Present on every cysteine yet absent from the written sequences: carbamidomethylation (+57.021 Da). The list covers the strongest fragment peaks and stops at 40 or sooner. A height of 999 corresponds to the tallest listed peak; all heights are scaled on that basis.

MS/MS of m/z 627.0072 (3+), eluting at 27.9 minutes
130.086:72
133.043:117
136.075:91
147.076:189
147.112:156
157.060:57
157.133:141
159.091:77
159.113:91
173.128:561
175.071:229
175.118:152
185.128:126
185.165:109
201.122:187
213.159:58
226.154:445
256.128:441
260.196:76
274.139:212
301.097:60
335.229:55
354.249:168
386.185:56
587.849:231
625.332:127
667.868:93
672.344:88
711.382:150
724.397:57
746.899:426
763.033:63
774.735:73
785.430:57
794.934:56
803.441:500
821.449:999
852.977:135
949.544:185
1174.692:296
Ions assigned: y1 +R 175.118 | y5 625.332 | y6 +V 724.397 | y7 +P 821.449 | y8 +K 949.544 | y10 +PK 1174.692 | y10++ 587.849 | y11++ +C 667.868 | y12++ +S 711.382 | y13++ +A 746.899 | y14++ +L 803.441 | y15++ +V 852.977 | b2 +SS 175.071 | b3 +V 274.139 | y14-NH3++ 794.934 | b2-H2O 157.060 | b3-H2O 256.128 | a2 147.076 | int(LA-CO) 157.133 | int(LA) 185.128 | int(VL-CO) 185.165 | int(VL) 213.159 | int(PK) 226.154 | int(PKK) 354.249 | int(CPK) 386.185 | C(cam) immonium 133.043 | Y immonium 136.075
Putative IDs: {"SSVLASCPKKPVSSYLR": 0.99}
Modifications: only the fixed ones; Theoretical neutral mass: 1878.0033 Da; Matched intensity: 78%; Source protein: Transcription factor A, mitochondrial (TFAM, Q00059); Species: Homo sapiens; Measured neutral mass: 1878.000 Da

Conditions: The sample is from Homo sapiens. Conditions of this sample: clinical group: rheumatoid arthritis; material: CD14+ monocytes; method: LC-MS/MS Q Exactive. The fragments were produced by HCD.